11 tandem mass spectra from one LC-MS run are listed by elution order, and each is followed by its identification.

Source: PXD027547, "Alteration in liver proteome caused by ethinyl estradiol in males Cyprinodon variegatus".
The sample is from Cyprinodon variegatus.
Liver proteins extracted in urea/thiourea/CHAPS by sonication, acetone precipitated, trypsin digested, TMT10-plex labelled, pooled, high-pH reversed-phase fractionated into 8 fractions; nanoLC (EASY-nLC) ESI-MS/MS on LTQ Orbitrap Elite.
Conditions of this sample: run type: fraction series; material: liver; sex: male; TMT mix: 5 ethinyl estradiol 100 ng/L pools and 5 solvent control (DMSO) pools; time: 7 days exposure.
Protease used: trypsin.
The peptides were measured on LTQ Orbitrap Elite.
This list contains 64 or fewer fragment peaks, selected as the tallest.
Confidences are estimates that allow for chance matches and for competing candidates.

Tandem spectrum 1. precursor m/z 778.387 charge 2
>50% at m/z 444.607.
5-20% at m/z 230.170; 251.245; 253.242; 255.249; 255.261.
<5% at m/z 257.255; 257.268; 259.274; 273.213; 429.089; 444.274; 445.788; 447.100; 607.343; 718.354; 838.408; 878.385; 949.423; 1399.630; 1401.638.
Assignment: [TMT6plex]-ASSNEC[Carbamidomethyl]AAC[Carbamidomethyl]K[TMT6plex]
Conf.: 90%
Backbone bonds with an ion: 3 of 9
Source protein: E3 SUMO-protein ligase RanBP2 (A0A3Q2FYK8)
Protein positions: 1836-1845
Neutral mass: 1554.759 Da
Peaks accounted for:
230.17  intact tag
273.21  a1
607.34  y3
718.35  b5
838.41  y5
878.39  b6
949.42  b7

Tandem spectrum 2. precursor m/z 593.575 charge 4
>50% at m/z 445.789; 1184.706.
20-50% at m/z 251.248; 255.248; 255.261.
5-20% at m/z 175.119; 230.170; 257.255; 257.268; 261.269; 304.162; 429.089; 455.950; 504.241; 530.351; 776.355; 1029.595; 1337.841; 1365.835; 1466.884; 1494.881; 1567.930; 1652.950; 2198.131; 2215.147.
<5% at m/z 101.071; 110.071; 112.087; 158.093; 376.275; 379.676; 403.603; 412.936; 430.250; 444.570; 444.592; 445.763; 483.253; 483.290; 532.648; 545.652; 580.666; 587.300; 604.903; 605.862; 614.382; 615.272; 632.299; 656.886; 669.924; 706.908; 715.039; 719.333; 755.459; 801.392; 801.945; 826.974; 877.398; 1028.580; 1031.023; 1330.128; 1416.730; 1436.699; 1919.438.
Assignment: [TMT6plex]-K[TMT6plex]K[TMT6plex]YEEETGSQAEER
Conf.: 99%
Backbone bonds with an ion: 9 of 13
Source protein: Small ribosomal subunit protein mS26 (A0A3Q2DBI5)
Protein positions: 84-97
Neutral mass: 2370.271 Da
Peaks accounted for:
101.07  imm. Q
112.09  imm. R-NH3
158.09  y1-NH3
175.12  y1
230.17  intact tag
304.16  y2
379.68  y7-H2O(2+)
412.94  b4(3+)
455.95  b5(3+)
504.24  y4
532.65  b7(3+)
580.67  b9(3+)
615.27  y5-NH3
632.30  y5
719.33  y6
776.36  y7
826.97  b8(2+)
877.40  y8
1337.84  a5
1365.84  b5
1466.88  a6
1494.88  b6
1652.95  b8

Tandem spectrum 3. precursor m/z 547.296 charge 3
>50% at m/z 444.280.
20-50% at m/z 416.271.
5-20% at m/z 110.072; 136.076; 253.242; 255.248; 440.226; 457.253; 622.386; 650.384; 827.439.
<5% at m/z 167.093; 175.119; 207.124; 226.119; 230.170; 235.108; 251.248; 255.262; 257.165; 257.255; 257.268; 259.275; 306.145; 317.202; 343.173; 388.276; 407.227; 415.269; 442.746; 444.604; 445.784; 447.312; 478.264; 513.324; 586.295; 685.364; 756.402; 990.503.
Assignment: [TMT6plex]-SVPHYAAVEPQGR
Conf.: 99%
Backbone bonds with an ion: 10 of 12
Source protein: NudC domain-containing protein 1 (A0A3Q2GLS4)
Protein positions: 189-201
Neutral mass: 1638.866 Da
Peaks accounted for:
110.07  imm. H
136.08  imm. Y
175.12  y1
226.12  internal PQ
230.17  intact tag
235.11  internal YA
306.15  internal YAA
317.20  b1
343.17  y3-NH3
388.28  a2
407.23  b5(2+)
416.27  b2
440.23  y4-NH3
442.75  b6(2+)
457.25  y4
478.26  b7(2+)
513.32  b3
586.30  y5
622.39  a4
650.38  b4
685.36  y6
756.40  y7
827.44  y8
990.50  y9

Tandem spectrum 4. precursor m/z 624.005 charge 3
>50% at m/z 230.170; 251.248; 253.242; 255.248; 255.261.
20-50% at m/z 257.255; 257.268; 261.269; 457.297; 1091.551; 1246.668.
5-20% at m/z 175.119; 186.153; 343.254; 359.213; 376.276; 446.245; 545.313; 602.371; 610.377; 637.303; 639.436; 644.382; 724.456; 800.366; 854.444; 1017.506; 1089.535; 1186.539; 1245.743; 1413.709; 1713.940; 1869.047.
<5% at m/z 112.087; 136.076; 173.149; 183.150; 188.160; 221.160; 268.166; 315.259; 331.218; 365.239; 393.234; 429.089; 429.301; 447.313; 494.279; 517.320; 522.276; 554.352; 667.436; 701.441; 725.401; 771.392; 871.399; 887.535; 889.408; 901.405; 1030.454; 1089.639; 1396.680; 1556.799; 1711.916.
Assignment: [TMT6plex]-LNPIGVENTEENRR
Conf.: 90%
Backbone bonds with an ion: 7 of 13
Source protein: Fructose-bisphosphate aldolase (A0A3Q2CGC9)
Protein positions: 44-57
Neutral mass: 1868.993 Da
Peaks accounted for:
112.09  imm. R-NH3
175.12  y1
230.17  intact tag
315.26  a1
331.22  y2
343.25  b1
429.30  a2
457.30  b2
554.35  b3
639.44  a4
667.44  b4
724.46  b5
901.41  y7-NH3
1030.45  y8-NH3
1186.54  y10-NH3
1396.68  y12-NH3
1413.71  y12

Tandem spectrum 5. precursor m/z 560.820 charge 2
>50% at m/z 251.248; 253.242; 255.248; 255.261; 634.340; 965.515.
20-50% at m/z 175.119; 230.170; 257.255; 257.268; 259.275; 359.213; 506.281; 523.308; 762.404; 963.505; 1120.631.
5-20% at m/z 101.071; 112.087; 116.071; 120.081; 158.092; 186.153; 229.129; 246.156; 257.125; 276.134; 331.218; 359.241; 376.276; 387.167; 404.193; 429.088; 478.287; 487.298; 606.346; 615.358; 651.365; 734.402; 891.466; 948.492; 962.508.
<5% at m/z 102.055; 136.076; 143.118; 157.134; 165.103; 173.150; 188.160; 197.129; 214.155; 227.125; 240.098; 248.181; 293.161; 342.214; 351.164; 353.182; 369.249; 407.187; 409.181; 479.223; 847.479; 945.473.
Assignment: [TMT6plex]-EFQQLAR
Conf.: 99%
Backbone bonds with an ion: 6 of 6
Source protein: Acyl-CoA dehydrogenase/oxidase N-terminal domain-containing protein (A0A3Q2EBM9)
Protein positions: 49-55
Neutral mass: 1119.625 Da
Peaks accounted for:
101.07  imm. Q
102.06  imm. E
112.09  imm. R-NH3
120.08  imm. F
158.09  y1-NH3
175.12  y1
229.13  y2-NH3
230.17  intact tag
246.16  y2
331.22  a1
342.21  y3-NH3
359.21  b1
359.24  y3
404.19  internal FQQ
478.29  a2
487.30  y4
506.28  b2
606.35  a3
615.36  y5
634.34  b3
734.40  a4
762.40  b4
1120.63  p

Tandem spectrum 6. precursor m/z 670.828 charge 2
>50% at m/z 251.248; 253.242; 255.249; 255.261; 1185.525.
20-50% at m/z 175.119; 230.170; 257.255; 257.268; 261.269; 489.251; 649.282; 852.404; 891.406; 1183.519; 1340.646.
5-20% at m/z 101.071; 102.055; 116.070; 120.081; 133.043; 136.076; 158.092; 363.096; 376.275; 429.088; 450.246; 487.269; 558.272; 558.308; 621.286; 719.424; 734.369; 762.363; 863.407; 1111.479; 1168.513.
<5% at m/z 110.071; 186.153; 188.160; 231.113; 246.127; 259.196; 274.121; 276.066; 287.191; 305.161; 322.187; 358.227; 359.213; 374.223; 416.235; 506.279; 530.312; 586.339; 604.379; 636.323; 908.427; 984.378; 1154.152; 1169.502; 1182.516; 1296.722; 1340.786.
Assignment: [TMT6plex]-GSDC[Carbamidomethyl]LEQFR
Conf.: 99%
Backbone bonds with an ion: 8 of 8
Source protein: Coiled-coil-helix-coiled-coil-helix domain containing 4b (A0A3Q2CGY7)
Protein positions: 84-92
Neutral mass: 1339.641 Da
Peaks accounted for:
101.07  imm. Q
102.06  imm. E
120.08  imm. F
133.04  imm. C(cam)
158.09  y1-NH3
175.12  y1
230.17  intact tag
259.20  a1
287.19  b1
305.16  y2-NH3
322.19  y2
363.10  internal SDC[Carbamidomethyl]
374.22  b2
450.25  y3
489.25  b3
621.29  a4
649.28  b4
734.37  a5
762.36  b5
852.40  y6
863.41  a6
891.41  b6
1340.65  p

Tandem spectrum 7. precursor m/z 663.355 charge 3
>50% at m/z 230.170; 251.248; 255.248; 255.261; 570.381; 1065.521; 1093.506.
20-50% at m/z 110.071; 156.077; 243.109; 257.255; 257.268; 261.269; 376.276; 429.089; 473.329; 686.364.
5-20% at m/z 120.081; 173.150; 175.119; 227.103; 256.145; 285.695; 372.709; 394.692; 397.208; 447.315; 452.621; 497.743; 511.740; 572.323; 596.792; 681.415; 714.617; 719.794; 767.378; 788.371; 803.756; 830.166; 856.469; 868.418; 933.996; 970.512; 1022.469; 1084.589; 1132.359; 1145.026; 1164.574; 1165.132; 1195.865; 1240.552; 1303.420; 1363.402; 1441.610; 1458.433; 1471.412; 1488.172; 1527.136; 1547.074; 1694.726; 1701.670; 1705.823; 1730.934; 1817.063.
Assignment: [TMT6plex]-DRGDDSFAVPEPPK[TMT6plex]
Conf.: 99%
Backbone bonds with an ion: 7 of 13
Neutral mass: 1987.043 Da
Peaks accounted for:
120.08  imm. F
230.17  intact tag
285.70  y3(2+)
376.28  y1
394.69  b5(2+)
397.21  internal AVPE
473.33  y2
511.74  b7(2+)
570.38  y3
596.79  b9(2+)
681.42  y4-H2O
788.37  b5
1022.47  b7
1065.52  a8
1093.51  b8

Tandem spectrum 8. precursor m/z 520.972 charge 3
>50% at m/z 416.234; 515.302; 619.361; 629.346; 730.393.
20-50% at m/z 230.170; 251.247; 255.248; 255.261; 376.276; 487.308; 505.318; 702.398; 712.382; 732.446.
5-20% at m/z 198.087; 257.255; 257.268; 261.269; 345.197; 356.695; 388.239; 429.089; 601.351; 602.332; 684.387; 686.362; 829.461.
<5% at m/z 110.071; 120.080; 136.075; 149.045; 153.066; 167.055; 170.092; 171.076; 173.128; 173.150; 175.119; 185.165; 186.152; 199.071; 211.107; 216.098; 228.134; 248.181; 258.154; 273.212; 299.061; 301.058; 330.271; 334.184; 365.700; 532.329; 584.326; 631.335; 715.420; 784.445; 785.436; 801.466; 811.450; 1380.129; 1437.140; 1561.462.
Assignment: [TMT6plex]-DAVNTVINEK[TMT6plex]
Conf.: 99%
Backbone bonds with an ion: 9 of 9
Source protein: UDP-glucuronosyltransferase (A0A3Q2D3K9)
Protein positions: 426-435
Neutral mass: 1559.894 Da
Peaks accounted for:
198.09  internal NT-H2O
216.10  internal NT
228.13  internal IN
230.17  intact tag
345.20  b1
376.28  y1
388.24  a2
416.23  b2
487.31  a3
505.32  y2
515.30  b3
601.35  y3-H2O
602.33  y3-NH3
619.36  y3
629.35  b4
702.40  a5
712.38  b5-H2O
715.42  y4-NH3
730.39  b5
732.45  y4
801.47  a6
811.45  b6-H2O
829.46  b6

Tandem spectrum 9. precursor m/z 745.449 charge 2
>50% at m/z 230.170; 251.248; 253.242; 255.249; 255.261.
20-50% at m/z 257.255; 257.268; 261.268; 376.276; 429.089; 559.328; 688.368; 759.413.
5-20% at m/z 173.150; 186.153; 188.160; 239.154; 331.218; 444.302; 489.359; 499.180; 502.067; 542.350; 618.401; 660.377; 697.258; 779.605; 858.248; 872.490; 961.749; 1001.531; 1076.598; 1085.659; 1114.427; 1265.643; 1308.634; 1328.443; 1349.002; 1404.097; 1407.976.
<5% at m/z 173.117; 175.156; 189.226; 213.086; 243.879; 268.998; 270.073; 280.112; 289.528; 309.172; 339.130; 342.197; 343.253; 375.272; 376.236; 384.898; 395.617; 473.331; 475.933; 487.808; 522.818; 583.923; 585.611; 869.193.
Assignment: [TMT6plex]-TLDEALEIK[TMT6plex]
Conf.: 99%
Backbone bonds with an ion: 8 of 8
Source protein: Iron-sulfur cluster assembly enzyme b (A0A3Q2G5T2)
Protein positions: 109-117
Neutral mass: 1488.883 Da
Peaks accounted for:
230.17  intact tag
331.22  b1
376.28  y1
444.30  b2
489.36  y2
559.33  b3
618.40  y3
660.38  a4
688.37  b4
759.41  b5
872.49  b6
1001.53  b7

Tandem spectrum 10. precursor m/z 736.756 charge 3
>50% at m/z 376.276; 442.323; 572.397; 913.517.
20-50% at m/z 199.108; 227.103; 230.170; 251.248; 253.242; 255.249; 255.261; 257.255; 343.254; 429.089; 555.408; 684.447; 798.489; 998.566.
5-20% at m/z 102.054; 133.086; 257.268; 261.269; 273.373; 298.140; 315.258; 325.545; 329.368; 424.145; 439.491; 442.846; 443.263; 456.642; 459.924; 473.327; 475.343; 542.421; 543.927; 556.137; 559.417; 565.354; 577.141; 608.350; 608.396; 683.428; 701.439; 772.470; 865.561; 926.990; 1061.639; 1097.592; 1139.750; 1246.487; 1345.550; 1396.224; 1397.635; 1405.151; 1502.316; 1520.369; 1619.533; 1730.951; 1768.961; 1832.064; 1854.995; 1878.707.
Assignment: [TMT6plex]-IVIENDPSLPEAEPVK[TMT6plex]
Conf.: 99%
Backbone bonds with an ion: 13 of 15
Source protein: Asparagine--tRNA ligase, cytoplasmic (A0A3Q2CLR7)
Protein positions: 112-127
Neutral mass: 2207.246 Da
Peaks accounted for:
102.05  imm. E
199.11  internal PE-CO
227.10  internal PE
230.17  intact tag
298.14  internal PEA
315.26  a1
343.25  b1
376.28  y1
442.32  b2
475.34  y2
555.41  b3
572.40  y3
683.43  y4-H2O
684.45  b4
701.44  y4
772.47  y5
798.49  b5
913.52  b6
998.57  y7
1097.59  b8

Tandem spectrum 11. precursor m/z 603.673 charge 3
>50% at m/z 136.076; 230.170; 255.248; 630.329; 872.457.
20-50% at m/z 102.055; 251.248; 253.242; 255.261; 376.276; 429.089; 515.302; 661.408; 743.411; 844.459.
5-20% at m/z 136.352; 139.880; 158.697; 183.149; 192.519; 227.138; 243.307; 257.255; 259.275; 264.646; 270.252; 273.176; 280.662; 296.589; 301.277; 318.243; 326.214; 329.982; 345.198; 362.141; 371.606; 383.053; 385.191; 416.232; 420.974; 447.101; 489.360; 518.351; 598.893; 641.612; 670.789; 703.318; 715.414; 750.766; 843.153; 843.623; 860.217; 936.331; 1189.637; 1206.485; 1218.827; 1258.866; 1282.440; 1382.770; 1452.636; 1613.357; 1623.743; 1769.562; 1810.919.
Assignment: [TMT6plex]-DAVDLEYLGDLK[TMT6plex]
Conf.: 99%
Backbone bonds with an ion: 9 of 11
Neutral mass: 1807.997 Da
Peaks accounted for:
102.06  imm. E
136.08  imm. Y
230.17  intact tag
345.20  b1
376.28  y1
416.23  b2
489.36  y2
515.30  b3
630.33  b4
661.41  y4
715.41  a5
743.41  b5
844.46  a6
872.46  b6